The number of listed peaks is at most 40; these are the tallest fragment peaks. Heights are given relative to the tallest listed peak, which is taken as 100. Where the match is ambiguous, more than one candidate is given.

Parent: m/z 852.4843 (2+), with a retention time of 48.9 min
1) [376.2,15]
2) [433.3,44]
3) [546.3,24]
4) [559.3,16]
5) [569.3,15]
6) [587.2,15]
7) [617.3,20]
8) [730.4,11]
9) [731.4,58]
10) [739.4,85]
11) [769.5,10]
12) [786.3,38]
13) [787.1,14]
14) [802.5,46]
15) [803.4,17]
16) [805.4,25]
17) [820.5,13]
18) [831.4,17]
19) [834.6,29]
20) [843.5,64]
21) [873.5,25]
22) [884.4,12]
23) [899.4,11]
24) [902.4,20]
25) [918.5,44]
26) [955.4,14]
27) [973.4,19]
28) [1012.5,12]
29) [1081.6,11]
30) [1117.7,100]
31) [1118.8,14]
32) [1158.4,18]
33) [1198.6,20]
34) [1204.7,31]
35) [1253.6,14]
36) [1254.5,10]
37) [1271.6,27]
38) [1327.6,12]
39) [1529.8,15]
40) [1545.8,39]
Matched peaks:
376.2 → y1
433.3 → y2
546.3 → y3
559.3 → a6 or y9 2+
569.3 → b6-H2O
587.2 → b6
617.3 → y4
730.4 → y13-H2O 2+
731.4 → y5
739.4 → y13 2+
802.5 → y6
803.4 → y6 isotope
831.4 → b8
843.5 → precursor-H2O 2+
873.5 → y7
884.4 → b9-H2O
902.4 → b9
955.4 → b10-H2O
973.4 → b10
1117.7 → y9
1118.8 → y9 isotope
1158.4 → b12
1204.7 → y10
1253.6 → b13-H2O
1254.5 → b13-H2O isotope
1271.6 → b13
Putative IDs:
#1 LLTGDSPFAANALGK(+229.16) [very high, 99%]
PTMs: a TMT 6/10/11-plex tag on K15
Monoisotopic mass: 1702.9457 Da
Mass error: +4.9 ppm
Cleavages seen: 10 of 14
Protein: Protein/nucleic acid deglycase HchA (hchA, Q8XB78)
Protein positions: 257-271
Protein's organism: Escherichia coli
Observed mass: 1702.954 Da

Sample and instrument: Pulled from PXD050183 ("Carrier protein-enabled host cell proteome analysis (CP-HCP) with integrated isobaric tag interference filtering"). Sample: Escherichia coli. Recorded for this sample: strain: DH5-alpha; material: cell lysate digest; medium: LB broth. Protein digestion was performed with trypsin. MS/MS on Orbitrap Fusion, fragmentation by CID. Low-resolution MS/MS; allow 0.5 m/z on fragment masses.